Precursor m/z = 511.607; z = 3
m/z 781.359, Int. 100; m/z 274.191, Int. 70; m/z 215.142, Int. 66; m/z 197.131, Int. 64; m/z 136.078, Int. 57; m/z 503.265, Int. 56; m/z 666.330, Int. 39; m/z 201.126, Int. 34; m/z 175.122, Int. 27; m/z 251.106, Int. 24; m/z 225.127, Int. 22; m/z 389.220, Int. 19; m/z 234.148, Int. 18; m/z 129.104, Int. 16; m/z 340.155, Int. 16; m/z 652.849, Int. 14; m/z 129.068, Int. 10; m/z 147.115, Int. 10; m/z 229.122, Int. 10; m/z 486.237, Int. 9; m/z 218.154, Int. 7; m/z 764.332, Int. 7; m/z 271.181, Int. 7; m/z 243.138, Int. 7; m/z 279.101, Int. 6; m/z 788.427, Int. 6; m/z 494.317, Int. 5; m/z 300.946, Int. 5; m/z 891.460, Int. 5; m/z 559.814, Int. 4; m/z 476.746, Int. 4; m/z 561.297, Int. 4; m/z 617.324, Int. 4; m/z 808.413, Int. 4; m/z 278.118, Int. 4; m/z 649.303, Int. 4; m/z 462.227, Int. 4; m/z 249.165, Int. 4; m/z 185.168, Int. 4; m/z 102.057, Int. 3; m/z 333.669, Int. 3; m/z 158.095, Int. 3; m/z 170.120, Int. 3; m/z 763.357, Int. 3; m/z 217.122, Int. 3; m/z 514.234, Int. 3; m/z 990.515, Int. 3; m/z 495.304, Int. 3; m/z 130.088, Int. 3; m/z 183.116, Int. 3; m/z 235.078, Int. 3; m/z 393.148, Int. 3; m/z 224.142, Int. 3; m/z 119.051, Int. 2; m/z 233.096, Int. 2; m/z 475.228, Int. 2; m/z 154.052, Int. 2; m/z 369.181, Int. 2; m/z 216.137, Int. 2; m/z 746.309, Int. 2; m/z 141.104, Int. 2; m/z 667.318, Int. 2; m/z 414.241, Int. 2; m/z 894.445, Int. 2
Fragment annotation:
| m/z | ion |
|---|---|
| 147.12 | y1+ |
| 218.15 | y2+ |
| 462.23 | y4+ |
| 561.30 | y5+ |
| 891.46 | y8+ |
| 559.81 | y10++ |
| 617.32 | y11++ |
| 652.85 | y12++ |
| 229.12 | b2+ |
| 129.10 | y1-H2O+ |
| 130.09 | y1-NH3+ |
| 201.13 | a2+ |
| 102.06 | Imm-E |
Call: DLADKVSDKVDEAK [probable, 90%]
PTMs: none; Calculated mass: 1531.7730 Da; Backbone bonds with an ion: 8 of 13; Protein match: General stress protein (CNY62_10235, A0A1D2JXD2); Location: 142-155; Organism: Brochothrix thermosphacta; Measured neutral mass: 1531.799 Da
Apparently also in the isolation window: EIDYNDVR (2+), giving y1+ 175.12, b2+ 243.14, y2+ 274.19, y3+ 389.22, y4+ 503.27, y5+ 666.33, y6+ 781.36, y7+ 894.45

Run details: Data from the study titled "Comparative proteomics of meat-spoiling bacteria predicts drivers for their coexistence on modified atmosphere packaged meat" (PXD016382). Sample conditions: material: bacterial cells; medium: meat simulation medium; time: exponential growth phase. Protease: trypsin. Which instrument and fragmentation? Q Exactive HF-X and HCD.